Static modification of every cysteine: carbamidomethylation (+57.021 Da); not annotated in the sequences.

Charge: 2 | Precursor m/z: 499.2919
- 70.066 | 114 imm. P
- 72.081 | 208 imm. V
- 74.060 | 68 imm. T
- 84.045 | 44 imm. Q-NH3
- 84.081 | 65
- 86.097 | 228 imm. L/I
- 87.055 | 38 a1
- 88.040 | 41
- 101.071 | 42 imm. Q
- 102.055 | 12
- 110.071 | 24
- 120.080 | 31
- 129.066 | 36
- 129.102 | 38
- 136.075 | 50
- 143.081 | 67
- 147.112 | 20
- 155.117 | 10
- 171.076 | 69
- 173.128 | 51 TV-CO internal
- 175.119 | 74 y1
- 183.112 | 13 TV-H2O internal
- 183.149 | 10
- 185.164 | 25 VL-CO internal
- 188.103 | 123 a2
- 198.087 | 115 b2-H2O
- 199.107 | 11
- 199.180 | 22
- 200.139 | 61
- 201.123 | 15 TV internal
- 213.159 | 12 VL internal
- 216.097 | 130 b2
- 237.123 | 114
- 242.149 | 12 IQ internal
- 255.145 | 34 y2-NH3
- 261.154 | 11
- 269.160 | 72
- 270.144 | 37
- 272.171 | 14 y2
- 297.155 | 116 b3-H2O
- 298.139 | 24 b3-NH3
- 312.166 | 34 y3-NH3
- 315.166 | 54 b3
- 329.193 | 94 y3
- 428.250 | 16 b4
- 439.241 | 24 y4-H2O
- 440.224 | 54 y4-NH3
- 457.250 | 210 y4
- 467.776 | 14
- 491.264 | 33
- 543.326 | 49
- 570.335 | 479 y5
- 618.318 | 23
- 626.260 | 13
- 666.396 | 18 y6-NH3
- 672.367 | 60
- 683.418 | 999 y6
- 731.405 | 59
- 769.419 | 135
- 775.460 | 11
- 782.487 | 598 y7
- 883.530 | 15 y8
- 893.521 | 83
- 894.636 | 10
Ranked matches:
#1 NTVLIQGPR (firm, 99%)
Modifications: none
Chemical formula: C43H76N14O13
Calculated mass: 996.5716 Da
Mass error: -2.4 ppm
Share of listed intensity explained: 76%
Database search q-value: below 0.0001
Precursor neutral mass: 996.569 Da
Order not fixed by the main ion series: none

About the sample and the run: The sample material stems from Schistosoma mansoni. Sample conditions: material: esophageal fragment of adult worm; time: adult, 45 days after mouse infection. Proteolysis: trypsin. The instrument was Q Exactive HF.